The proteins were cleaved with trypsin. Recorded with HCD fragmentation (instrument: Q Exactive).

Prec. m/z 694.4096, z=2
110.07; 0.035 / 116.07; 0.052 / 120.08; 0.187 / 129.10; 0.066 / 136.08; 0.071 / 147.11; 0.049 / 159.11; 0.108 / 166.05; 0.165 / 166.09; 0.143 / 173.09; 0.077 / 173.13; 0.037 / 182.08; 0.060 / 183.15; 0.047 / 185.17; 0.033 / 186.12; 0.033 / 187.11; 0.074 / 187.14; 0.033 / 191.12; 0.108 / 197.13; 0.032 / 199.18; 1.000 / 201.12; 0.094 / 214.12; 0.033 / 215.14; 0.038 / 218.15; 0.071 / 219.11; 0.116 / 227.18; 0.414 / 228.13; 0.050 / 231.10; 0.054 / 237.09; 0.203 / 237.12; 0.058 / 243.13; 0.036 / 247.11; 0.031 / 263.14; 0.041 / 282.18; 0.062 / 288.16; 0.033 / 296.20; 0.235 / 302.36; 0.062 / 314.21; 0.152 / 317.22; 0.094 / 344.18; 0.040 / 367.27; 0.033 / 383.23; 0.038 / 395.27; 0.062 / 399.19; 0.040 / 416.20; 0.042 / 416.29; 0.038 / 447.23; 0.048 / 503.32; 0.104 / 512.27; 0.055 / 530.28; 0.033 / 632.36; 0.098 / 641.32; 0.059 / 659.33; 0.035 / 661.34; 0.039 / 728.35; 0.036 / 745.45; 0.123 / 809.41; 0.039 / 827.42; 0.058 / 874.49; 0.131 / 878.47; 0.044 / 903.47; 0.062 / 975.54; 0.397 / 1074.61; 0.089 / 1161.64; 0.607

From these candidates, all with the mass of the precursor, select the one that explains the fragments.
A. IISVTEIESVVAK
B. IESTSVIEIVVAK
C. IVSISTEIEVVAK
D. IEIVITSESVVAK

Answer: A

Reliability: 99%
Peak annotations:
147.11  y1
218.15  y2
317.22  y3
416.29  y4
503.32  y5
632.36  y6
745.45  y7
874.49  y8
975.54  y9
1074.61  y10
1161.64  y11
227.18  b2
314.21  b3
129.10  y1-H2O
201.12  y2-NH3
296.20  b3-H2O
395.27  b4-H2O
199.18  a2
159.11  int SV-CO
187.11  int SV
215.14  int EI-CO
231.10  int TE
243.13  int EI
288.16  int SVT
344.18  int TEI